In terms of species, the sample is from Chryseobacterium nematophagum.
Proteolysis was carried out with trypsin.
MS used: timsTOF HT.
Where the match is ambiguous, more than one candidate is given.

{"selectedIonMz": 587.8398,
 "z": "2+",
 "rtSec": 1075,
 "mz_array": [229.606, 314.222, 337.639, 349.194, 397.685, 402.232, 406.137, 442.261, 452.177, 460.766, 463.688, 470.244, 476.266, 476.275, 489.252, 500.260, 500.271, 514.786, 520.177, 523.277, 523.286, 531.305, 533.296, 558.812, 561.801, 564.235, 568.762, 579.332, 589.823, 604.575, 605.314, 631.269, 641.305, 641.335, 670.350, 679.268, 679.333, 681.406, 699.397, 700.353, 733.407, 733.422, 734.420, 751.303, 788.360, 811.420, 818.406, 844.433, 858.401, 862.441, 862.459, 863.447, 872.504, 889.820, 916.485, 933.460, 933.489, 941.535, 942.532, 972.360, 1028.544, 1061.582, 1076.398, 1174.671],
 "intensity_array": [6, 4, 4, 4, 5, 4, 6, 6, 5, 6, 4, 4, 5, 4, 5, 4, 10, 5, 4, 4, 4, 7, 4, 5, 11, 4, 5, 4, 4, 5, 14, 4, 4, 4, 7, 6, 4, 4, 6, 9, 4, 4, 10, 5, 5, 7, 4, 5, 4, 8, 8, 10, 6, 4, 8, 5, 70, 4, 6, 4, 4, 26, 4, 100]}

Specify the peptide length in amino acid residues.
Length: 10 residues.

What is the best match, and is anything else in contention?
- LKAEKELESK - 99%

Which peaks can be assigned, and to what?
y4 (476.275), y5 (605.314), y6 (733.407), y7 (862.459), y8 (933.489), y9 (1061.582), y9²⁺ (531.305), b4 (442.261), b6 (699.397), b8 (941.535), b9 (1028.544), b9²⁺ (514.786), y7-H2O (844.433), b6-H2O (681.406), p-NH3²⁺ (579.332), p (1174.671), int. EKEL (500.271)

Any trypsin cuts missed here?
The chain stayed uncut after K2 and K5, which makes 2.

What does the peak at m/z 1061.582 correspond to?
m/z 1061.582: y9, the last 9 residues (KAEKELESK), charge 1+.